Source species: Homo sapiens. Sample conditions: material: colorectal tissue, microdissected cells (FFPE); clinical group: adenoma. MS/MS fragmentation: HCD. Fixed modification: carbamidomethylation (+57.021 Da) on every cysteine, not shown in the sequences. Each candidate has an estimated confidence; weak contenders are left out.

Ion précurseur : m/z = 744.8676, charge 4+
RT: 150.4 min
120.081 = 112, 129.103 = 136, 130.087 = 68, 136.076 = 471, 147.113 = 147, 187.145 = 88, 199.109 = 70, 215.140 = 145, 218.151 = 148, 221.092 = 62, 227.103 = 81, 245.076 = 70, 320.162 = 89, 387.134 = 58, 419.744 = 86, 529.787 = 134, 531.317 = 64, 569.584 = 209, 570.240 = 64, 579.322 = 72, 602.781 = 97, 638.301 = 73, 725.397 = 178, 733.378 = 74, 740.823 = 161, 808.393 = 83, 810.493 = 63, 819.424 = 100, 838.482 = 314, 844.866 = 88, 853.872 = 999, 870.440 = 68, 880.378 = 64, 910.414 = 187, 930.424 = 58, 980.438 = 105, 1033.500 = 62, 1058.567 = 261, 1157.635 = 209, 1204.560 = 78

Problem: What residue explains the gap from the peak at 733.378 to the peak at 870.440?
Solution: The distance between the peaks is 137.062, which fits the residue mass of histidine (H), 137.059.

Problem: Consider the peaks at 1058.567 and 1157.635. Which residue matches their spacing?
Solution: Gap: 99.068 | Match: valine (V) | Residue mass: 99.068

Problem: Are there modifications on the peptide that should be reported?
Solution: No modifications to list.

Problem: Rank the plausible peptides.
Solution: LRSPDVGLYGVIPECGETYHSDLAEAK, probability 0.99

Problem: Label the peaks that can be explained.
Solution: 129.103 (y1-H2O); 130.087 (y1-NH3); 136.076 (Imm-Y); 147.113 (y1); 199.109 (internal-PE-CO); 218.151 (y2); 221.092 (internal-YG); 227.103 (internal-PE); 320.162 (internal-YGV); 387.134 (internal-PEC); 419.744 (b8++); 529.787 (b10++); 531.317 (y5); 569.584 (y15+++); 579.322 (b11++); 725.397 (b7); 733.378 (y7); 740.823 (y13++); 838.482 (b8); 844.866 (y15-H2O++); 853.872 (y15++); 870.440 (y8); 910.414 (y16++); 1033.500 (y9); 1058.567 (b10); 1157.635 (b11)

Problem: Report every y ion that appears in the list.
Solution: y1, y2, y5, y7, y8, y9, y13, y15 and y16.

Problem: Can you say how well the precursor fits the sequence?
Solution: The calculated value is m/z 744.8656, and the resulting error is +2.6 ppm.

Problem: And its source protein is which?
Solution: Ras GTPase-activating-like protein IQGAP1 (IQGAP1, P46940), residues 646 to 672.

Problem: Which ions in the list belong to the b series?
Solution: b7, b8, b10 and b11.